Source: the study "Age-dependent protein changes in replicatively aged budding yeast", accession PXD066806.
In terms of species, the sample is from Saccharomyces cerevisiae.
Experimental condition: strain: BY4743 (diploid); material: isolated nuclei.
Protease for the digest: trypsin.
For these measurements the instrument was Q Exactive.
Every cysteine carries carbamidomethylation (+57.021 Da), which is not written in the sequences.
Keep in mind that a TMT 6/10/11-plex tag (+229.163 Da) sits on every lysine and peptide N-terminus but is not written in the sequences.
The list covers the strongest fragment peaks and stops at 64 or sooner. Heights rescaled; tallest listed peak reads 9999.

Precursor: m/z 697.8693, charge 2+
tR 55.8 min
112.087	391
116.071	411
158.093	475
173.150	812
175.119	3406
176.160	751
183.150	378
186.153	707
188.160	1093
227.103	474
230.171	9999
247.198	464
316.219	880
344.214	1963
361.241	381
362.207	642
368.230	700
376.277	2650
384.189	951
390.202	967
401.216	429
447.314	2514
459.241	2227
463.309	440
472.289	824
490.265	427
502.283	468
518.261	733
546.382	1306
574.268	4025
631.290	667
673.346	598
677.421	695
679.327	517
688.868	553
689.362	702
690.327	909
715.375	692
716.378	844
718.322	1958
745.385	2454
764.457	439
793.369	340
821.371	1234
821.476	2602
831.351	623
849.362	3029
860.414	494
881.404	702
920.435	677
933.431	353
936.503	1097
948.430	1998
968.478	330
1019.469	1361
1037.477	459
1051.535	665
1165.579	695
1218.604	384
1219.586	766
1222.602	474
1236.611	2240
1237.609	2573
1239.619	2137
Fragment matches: 230.171 is whole tag, 316.219 is a1, 344.214 is b1, 376.277 is y1, 447.314 is y2, 459.241 is b2, 546.382 is y3, 574.268 is b3, 631.290 is b4, 677.421 is y4, 688.868 is prec-18^2, 689.362 is prec-17^2, 690.327 is a5, 718.322 is b5, 764.457 is y5, 821.371 is a6, 821.476 is y6, 831.351 is b6-18, 849.362 is b6, 920.435 is a7, 936.503 is y7, 948.430 is b7, 1019.469 is b8, 1051.535 is y8
Rank 1: NDDGSMVAK
P(correct): 0.99
Modifications: only the fixed ones
Source protein: Glutamate--tRNA ligase, cytoplasmic (GUS1, P46655)
Residues: 587-595
Species: Saccharomyces cerevisiae
Precursor neutral mass: 1393.724 Da